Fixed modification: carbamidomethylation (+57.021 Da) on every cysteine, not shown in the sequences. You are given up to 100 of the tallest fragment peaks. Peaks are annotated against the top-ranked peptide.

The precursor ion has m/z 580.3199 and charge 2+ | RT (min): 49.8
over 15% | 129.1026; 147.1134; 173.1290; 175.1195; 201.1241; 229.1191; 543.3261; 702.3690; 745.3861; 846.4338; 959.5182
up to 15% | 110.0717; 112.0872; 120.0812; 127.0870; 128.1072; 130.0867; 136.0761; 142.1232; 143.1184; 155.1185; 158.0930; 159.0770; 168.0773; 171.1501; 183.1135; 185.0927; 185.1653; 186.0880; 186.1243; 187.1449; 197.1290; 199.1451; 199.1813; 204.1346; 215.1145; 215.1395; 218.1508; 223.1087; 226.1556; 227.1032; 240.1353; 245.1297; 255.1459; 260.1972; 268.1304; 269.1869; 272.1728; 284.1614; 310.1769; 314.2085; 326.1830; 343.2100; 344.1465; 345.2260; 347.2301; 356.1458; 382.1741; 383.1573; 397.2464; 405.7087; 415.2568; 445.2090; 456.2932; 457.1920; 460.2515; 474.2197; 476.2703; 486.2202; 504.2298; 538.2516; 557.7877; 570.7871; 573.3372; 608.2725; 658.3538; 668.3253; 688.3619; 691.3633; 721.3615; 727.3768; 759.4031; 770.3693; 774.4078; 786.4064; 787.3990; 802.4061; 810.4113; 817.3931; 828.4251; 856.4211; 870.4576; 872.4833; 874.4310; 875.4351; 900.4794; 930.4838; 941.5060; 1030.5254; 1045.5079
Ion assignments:
- y1+, 175.1195
- y2+, 272.1728
- y3+, 343.2100
- y4+, 456.2932
- y5+, 543.3261
- y6+, 658.3538
- y7+, 745.3861
- y8+, 846.4338
- y9+, 959.5182
- b2+, 201.1241
- b3+, 314.2085
- b4+, 415.2568
- y1-NH3+, 158.0930
- y2-NH3+, 255.1459
- y3-NH3+, 326.1830
- y7-H2O+, 727.3768
- y8-H2O+, 828.4251
- y9-H2O+, 941.5060
- b2-H2O+, 183.1135
- b4-H2O+, 397.2464
- b9-H2O+, 870.4576
- a2+, 173.1290
- IT-CO internal, 187.1449
- IT-H2O internal, 197.1290
- IT internal, 215.1395
- immonium R-NH3, 112.0872
Plausible peptides:
- SIITSDSLAPR	0.99
Chemical formula: C49H86N14O18
Theoretical neutral mass: 1158.6245 Da
Backbone bonds with an ion: 9 of 10
Species: Homo sapiens
Precursor neutral mass: 1158.625 Da
Order taken from the database: S1-I2

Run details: The biological material was derived from Homo sapiens. Recorded for this sample: clinical group: histologically normal; time: adult; material: liver; extract: SDS-PAGE gel protein fractionation; method: gel fractionation, LTQ Orbitrap Elite; fraction: 09. Protease used: trypsin. Fragmentation was carried out by HCD.